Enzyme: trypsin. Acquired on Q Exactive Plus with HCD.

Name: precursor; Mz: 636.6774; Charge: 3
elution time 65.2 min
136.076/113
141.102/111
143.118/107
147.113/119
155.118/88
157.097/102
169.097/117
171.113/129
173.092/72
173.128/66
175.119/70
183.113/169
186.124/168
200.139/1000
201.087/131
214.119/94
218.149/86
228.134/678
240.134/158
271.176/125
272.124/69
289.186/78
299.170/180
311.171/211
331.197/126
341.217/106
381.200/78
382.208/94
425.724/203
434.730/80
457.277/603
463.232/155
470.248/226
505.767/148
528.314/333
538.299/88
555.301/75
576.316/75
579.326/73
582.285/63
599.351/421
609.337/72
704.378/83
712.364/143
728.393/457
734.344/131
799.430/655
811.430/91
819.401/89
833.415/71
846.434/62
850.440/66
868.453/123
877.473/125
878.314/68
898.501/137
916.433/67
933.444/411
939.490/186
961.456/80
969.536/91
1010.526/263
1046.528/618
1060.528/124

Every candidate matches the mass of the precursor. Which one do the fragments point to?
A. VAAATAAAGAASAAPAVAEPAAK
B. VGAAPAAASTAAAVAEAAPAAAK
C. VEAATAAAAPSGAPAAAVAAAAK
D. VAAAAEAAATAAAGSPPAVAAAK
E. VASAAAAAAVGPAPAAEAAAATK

The peptide is VGAAPAAASTAAAVAEAAPAAAK (B). Matched b and y ion counts: 4 for A, 18 for B, 3 for C, 4 for D and 2 for E.

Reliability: secure, 99%
Fragment annotation:
147.113	y1
218.149	y2
289.186	y3
457.277	y5
528.314	y6
599.351	y7
728.393	y8
799.430	y9
898.501	y10
969.536	y11
157.097	b2
228.134	b3
299.170	b4
538.299	b7
609.337	b8
868.453	b11
939.490	b12
1010.526	b13
271.176	y3-H2O
850.440	b11-H2O
200.139	a3
141.102	int(AP-CO)
143.118	int(AV-CO)
169.097	int(AP)
171.113	int(AV)
173.092	int(TA)
201.087	int(AE)
214.119	int(AAA)
240.134	int(AAP)
272.124	int(AEA)
311.171	int(AAPA)